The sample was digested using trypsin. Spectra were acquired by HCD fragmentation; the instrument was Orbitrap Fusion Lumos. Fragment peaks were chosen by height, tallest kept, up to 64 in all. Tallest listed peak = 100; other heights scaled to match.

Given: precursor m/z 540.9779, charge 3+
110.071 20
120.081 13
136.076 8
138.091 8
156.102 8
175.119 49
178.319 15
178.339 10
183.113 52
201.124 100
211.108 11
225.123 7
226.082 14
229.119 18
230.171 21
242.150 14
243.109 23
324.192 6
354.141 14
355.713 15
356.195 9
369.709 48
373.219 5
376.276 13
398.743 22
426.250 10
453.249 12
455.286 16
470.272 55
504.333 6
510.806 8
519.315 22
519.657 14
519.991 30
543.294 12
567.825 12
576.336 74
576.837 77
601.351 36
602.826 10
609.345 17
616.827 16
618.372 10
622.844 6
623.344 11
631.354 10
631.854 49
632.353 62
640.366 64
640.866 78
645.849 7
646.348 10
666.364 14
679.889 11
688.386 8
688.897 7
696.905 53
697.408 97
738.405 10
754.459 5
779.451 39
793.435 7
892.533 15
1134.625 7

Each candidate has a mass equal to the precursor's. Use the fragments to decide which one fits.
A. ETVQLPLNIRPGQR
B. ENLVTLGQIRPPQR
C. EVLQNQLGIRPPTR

C, namely EVLQNQLGIRPPTR. Matched b and y ions by option: 2 for A, 1 for B and 10 for C.

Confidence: 99%
Ions assigned: 175.119 is y1 | 373.219 is y3 | 470.272 is y4 | 398.743 is y7++ | 455.286 is y8++ | 519.315 is y9++ | 640.366 is y11++ | 696.905 is y12++ | 229.119 is b2 | 576.336 is b10++ | 356.195 is y3-NH3 | 453.249 is y4-NH3 | 609.345 is y5-NH3 | 779.451 is y7-NH3 | 892.533 is y8-NH3 | 510.806 is y9-NH3++ | 631.354 is y11-H2O++ | 631.854 is y11-NH3++ | 211.108 is b2-H2O | 324.192 is b3-H2O | 1134.625 is b10-NH3 | 201.124 is a2 | 242.150 is int. LQ | 243.109 is int. QN | 576.837 is b10++ 13C | 632.353 is y11-NH3++ 13C | 640.866 is y11++ 13C